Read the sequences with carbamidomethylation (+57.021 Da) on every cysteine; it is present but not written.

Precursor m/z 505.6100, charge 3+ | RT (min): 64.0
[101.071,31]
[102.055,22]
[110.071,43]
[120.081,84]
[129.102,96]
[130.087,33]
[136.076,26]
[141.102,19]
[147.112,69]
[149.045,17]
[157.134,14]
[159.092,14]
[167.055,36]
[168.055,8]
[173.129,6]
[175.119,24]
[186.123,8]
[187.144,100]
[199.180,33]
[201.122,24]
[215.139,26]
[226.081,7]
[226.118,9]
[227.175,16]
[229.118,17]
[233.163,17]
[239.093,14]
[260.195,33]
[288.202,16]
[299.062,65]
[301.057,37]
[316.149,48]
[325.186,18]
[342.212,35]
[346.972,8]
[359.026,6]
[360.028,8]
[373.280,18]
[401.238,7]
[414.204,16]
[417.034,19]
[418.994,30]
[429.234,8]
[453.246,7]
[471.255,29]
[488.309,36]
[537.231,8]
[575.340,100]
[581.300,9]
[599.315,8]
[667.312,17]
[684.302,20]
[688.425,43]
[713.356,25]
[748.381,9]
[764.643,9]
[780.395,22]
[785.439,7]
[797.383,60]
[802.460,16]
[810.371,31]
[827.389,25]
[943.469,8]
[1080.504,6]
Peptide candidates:
1. KNVEQNNLSDLIK (0.99)
Modified residues: none; Theoretical neutral mass: 1513.8100 Da; Error: -1.2 ppm; Bond coverage: 10 of 12; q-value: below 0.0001; Protein's organism: Mus musculus; Neutral mass: 1513.808 Da; Order not shown by the fragments: K1-V3
Peak identities:
187.144	y(3)^2+
575.340	y(5)
129.102	y(1)-H2O
147.112	y(1)
316.149	LSD internal
688.425	y(6)
488.309	y(4)
342.212	b(3)
260.195	y(2)
130.087	y(1)-NH3
810.371	b(7)-NH3
101.071	imm Q
471.255	b(4)
713.356	b(6)
827.389	b(7)
102.055	imm E
373.280	y(3)
325.186	b(3)-NH3
414.204	b(7)^2+
802.460	y(7)
226.118	b(2)-NH3
581.300	b(5)-H2O
599.315	b(5)
429.234	LSDL internal
453.246	b(4)-H2O
785.439	y(7)-NH3

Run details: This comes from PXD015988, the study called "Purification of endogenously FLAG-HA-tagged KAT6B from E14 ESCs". Origin (species): Mus musculus. Conditions of this sample: strain: E14 embryonic stem cells; material: nuclear extract; genotype: endogenous N-terminal FLAG-HA-tagged Kat6b; treatment: FLAG affinity purification, bait KAT6B; extract: anti-FLAG pull-down eluate, in-gel trypsin digest. The digestion used trypsin. Instrument: Orbitrap Fusion Lumos, HCD.